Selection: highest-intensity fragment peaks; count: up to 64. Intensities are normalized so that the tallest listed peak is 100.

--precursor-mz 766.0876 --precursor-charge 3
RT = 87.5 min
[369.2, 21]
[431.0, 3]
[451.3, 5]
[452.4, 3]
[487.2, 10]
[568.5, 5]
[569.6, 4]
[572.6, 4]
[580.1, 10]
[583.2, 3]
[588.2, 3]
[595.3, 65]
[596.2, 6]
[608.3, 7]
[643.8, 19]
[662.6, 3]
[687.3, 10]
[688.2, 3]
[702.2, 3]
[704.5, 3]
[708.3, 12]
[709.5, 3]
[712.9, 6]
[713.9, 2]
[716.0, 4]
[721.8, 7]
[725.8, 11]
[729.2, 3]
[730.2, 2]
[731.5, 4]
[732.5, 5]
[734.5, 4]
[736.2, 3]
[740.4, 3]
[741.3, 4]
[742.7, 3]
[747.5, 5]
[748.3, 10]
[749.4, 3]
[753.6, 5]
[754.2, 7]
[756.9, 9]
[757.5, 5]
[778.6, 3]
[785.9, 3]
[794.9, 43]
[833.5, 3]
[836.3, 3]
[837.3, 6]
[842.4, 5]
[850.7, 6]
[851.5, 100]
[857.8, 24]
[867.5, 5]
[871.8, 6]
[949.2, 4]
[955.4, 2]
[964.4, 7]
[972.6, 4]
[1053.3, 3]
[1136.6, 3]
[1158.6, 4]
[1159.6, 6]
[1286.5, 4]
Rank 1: (+304.21)-GLLDGLVN(+0.98)GAASSAGIPEPPR
Assignment confidence: moderate
Precursor neutral mass: 2295.241 Da
Peak identities:
369.2  y3
595.3  y5
596.2  y5 iso1
643.8  b11++
687.3  b12++
708.3  y6
709.5  y6 iso1
747.5  y7-H2O
748.3  y7-NH3
749.4  y7-NH3 iso1
794.9  b15++
836.3  y8
851.5  b16++
972.6  b7
1286.5  b11

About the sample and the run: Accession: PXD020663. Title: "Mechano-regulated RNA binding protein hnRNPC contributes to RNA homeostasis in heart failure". The specimen is from Homo sapiens. Digest: trypsin. Acquisition: CID on Orbitrap Fusion Lumos. Fragment masses are of low resolution, good to about 0.5 m/z.